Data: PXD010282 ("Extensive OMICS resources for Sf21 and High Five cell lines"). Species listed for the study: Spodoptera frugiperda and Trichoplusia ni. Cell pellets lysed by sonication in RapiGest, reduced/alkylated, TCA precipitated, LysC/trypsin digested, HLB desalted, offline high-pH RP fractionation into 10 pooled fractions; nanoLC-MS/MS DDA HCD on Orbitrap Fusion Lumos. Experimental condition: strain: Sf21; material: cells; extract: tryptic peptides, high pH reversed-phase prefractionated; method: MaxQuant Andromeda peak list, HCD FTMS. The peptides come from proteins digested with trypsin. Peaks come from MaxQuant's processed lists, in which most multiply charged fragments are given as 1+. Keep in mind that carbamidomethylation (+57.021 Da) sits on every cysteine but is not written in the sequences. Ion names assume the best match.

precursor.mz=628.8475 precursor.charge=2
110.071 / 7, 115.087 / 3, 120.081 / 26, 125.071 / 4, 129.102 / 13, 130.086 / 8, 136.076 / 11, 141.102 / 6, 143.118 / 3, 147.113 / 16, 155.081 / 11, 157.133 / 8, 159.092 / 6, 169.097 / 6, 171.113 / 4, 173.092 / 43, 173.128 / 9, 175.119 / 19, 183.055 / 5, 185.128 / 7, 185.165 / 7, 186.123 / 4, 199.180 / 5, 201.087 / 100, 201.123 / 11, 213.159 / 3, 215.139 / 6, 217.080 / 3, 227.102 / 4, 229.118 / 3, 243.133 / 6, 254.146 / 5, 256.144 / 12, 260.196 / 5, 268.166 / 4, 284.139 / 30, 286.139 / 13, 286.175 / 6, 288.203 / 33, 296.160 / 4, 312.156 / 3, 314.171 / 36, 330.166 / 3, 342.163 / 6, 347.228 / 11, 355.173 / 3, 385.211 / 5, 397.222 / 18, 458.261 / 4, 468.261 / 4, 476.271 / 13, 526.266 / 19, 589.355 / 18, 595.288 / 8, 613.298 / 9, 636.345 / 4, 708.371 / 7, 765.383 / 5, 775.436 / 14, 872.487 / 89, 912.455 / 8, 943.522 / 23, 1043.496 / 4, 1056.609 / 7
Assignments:
129.102	y1-H2O
130.086	y1-NH3
141.102	internal AP-CO
147.113	y1
157.133	internal IA-CO
159.092	imm(W)
169.097	internal AP
173.092	a2
173.128	internal SI-CO
185.128	internal IA
201.087	b2
201.123	internal SI
215.139	internal EI-CO
217.080	internal ES
243.133	internal EI
256.144	internal PW-CO
260.196	y2
284.139	internal PW
286.175	a3
296.160	b3-H2O
312.156	internal LES-H2O
314.171	b3
330.166	internal LES
347.228	y3
355.173	internal APW
385.211	b4
397.222	internal PWL
458.261	y4-H2O
468.261	internal IAPW
476.271	y4
526.266	internal PWLE
589.355	y5
613.298	internal PWLES
775.436	y6
872.487	y7
943.522	y8
1056.609	y9
Leading candidate: AEIAPWLESIK
ID confidence: almost certain
Could also be: none
Elemental formula: C59H93N13O17; Theoretical neutral mass: 1255.6812 Da; Intensity explained: 73%; Backbone bonds with an ion: 9 of 10; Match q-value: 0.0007; Observed mass: 1255.680 Da; Stretches of unproven order: A1-E2